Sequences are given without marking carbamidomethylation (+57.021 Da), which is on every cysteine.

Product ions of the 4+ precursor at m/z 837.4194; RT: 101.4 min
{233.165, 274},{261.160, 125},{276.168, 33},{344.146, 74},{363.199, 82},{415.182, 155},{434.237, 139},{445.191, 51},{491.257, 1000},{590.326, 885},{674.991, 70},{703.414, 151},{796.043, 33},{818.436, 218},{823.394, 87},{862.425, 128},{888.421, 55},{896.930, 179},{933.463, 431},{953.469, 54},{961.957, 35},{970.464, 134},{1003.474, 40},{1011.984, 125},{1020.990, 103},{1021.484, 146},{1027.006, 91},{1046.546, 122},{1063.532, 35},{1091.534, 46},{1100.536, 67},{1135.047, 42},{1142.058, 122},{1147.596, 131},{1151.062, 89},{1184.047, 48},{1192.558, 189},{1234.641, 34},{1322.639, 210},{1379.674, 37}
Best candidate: LFPTTDPDHKEPLQTANFFTIDDIVGASTR, probable, 90%
Molecular formula: C150H228N38O49
Calculated mass: 3345.6517 Da
Explained intensity: 75%
Cleavages seen: 13 of 29
Protein: Uncharacterized protein (F7D13_15245, A0ABX6EKF6)
Protein positions: 150-179
Measured neutral mass: 3345.648 Da
Order taken from the database: L1-F2, P3-N17, T29-R30
Fragment annotation: y2 at 276.168, y3 at 363.199, y4 at 434.237, y5 at 491.257, y6 at 590.326, y7 at 703.414, y8 at 818.436, y9 at 933.463, y10 at 1046.546, y11 at 1147.596, b2 at 261.160, b17^2 at 953.469, b18^2 at 1027.006, b19^2 at 1100.536, b20^2 at 1151.062, b23^2 at 1322.639, b19-H2O^2 at 1091.534, b20-H2O^2 at 1142.058, a2 at 233.165, internal IDD at 344.146, internal PTTD at 415.182, internal TIDD at 445.191

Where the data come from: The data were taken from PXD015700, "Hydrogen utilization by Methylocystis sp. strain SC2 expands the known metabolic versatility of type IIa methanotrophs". The origin of the sample is Methylocystis hydrogenophila. Sample details: strain: SC2; material: cells. The digestion used trypsin. The peptides were measured on Q Exactive.